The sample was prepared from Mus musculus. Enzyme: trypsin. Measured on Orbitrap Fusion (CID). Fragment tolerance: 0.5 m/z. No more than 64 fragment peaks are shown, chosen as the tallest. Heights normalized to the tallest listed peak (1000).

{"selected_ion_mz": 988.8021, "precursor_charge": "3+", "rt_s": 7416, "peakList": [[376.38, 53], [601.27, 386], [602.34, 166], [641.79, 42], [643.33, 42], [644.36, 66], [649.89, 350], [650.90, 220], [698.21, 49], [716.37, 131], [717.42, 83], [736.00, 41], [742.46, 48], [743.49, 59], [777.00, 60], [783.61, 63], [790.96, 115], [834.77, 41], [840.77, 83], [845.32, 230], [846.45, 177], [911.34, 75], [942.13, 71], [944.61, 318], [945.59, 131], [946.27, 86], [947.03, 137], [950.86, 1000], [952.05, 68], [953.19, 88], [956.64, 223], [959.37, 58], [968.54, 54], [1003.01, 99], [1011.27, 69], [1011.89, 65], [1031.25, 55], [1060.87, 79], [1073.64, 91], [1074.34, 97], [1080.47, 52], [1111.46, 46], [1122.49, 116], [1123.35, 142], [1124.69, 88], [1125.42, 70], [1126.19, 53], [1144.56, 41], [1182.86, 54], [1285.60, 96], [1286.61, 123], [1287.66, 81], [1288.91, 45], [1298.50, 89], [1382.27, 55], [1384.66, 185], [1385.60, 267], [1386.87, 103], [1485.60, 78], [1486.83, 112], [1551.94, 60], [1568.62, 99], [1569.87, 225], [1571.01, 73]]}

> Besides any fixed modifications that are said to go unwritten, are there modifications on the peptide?
Yes. Modification list: a TMT 6/10/11-plex tag on the N-terminus, phosphorylation on T11 and a TMT 6/10/11-plex tag on K21.

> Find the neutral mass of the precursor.
Subtract 1.00728 from the m/z and multiply the result by 3: 2963.384 Da.

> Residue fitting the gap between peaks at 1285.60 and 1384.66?
Gap of 99.06 observed, consistent with residue mass 99.07 for valine (V).

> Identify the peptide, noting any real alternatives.
[TMT6plex]-TQDQQEYYVTT[Phospho]PGAEVEDPQK[TMT6plex] [0.95]

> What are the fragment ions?
- 376.38: y1
- 601.27: y3
- 602.34: y3 iso1
- 649.89: y10++
- 716.37: y4
- 743.49: b10++
- 790.96: y12++
- 840.77: y13++
- 845.32: y5
- 944.61: y6
- 945.59: y6 iso1
- 946.27: b14++
- 959.37: b6
- 1073.64: y7
- 1122.49: b7
- 1144.56: y8
- 1285.60: b8
- 1298.50: y10
- 1384.66: b9
- 1485.60: b10
- 1568.62: b11-H3PO4

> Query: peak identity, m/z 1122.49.
Peak at m/z 1122.49, assigned b7: the first 7 residues (TQDQQEY), charge 1+.

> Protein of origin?
Ankyrin-2 (Ank2, Q8C8R3), residues 3708 to 3728.

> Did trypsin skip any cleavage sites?
None present.

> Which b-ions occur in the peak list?
b6, b7, b8, b9, b10 and b14.